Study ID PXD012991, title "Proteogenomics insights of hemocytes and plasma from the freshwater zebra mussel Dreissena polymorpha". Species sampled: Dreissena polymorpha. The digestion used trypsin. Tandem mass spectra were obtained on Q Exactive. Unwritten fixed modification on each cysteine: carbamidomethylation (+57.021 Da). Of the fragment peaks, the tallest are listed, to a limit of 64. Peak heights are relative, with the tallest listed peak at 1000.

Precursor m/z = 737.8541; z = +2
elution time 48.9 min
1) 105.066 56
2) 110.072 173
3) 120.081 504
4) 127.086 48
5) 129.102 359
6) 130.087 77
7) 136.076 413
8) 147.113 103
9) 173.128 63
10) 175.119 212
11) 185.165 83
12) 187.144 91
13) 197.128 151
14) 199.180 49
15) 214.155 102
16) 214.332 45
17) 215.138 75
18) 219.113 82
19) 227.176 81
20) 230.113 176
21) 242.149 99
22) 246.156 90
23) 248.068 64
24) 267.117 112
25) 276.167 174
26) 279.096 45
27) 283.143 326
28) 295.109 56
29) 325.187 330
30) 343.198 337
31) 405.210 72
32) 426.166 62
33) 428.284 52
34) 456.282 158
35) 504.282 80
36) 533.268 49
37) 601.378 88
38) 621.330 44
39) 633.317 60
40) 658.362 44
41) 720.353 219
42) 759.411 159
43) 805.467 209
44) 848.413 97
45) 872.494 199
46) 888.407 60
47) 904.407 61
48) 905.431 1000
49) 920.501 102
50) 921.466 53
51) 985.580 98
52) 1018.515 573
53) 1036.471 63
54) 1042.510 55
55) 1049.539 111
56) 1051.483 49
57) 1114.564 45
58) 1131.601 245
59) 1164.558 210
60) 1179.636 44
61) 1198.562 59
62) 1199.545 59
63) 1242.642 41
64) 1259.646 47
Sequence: FYDEDGFANLRK [99%]
Molecular formula: C67H95N17O21
Intensity explained: 28%
Backbone bonds with an ion: 6 of 11
Protein match: Translocon-associated protein subunit delta (DPMN_004582, A0A9D4MRZ3)
Residues: 107-118
Observed mass: 1473.694 Da
Fragment ions: F immonium (120.08), y1-H2O (129.10), y1-NH3 (130.09), Y immonium (136.08), y1 (147.11), a2 (283.14), b3 (426.17), y5 (601.38), y7 (805.47), y8 (920.50), y9 (1049.54), y10 (1164.56)